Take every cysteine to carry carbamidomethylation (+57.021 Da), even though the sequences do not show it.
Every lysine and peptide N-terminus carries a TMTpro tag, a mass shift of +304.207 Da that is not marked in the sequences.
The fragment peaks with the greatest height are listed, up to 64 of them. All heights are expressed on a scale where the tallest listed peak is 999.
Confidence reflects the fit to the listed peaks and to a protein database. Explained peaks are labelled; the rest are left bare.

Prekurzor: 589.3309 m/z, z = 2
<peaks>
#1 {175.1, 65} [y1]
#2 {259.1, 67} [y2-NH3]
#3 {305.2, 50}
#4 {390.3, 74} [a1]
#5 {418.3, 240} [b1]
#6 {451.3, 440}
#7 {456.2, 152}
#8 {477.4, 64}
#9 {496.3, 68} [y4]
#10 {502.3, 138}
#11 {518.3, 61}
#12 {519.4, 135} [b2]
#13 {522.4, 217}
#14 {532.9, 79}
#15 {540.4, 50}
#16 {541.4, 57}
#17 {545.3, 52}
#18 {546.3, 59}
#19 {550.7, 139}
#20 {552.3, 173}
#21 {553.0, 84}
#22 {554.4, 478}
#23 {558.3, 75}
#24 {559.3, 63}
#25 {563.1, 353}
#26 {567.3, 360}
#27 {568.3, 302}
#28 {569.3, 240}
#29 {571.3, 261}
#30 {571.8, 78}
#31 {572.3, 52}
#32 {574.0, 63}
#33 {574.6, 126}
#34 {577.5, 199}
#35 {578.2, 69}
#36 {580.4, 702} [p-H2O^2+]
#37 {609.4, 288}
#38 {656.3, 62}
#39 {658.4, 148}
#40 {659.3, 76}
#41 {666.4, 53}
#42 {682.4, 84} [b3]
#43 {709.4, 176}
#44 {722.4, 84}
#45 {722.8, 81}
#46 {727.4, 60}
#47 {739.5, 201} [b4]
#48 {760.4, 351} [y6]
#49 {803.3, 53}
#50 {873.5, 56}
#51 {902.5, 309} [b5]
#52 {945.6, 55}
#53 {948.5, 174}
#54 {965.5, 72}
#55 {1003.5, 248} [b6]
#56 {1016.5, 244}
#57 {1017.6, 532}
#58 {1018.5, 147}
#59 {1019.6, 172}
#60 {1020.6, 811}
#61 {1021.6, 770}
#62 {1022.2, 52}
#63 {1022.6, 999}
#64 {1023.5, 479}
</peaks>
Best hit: LTYGYTR
Confidence: 99%
PTMs: only the fixed ones; Theoretical neutral mass: 1176.6464 Da; Error: +0.7 ppm; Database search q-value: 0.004; Protein's organism: Streptomyces formicae; Cleavage: one end was not made by the enzyme; Stretches of unproven order: none

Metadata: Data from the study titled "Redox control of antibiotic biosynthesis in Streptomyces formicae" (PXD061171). The sample under study is from Streptomyces formicae. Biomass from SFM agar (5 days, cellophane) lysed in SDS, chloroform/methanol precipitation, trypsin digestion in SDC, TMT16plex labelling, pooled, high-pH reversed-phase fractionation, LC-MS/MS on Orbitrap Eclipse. Sample conditions: material: whole-cell biomass; medium: SFM agar; time: 5 days growth. Protease: trypsin. Setup: Orbitrap Eclipse, CID. Low-resolution MS/MS; allow 0.5 m/z on fragment masses.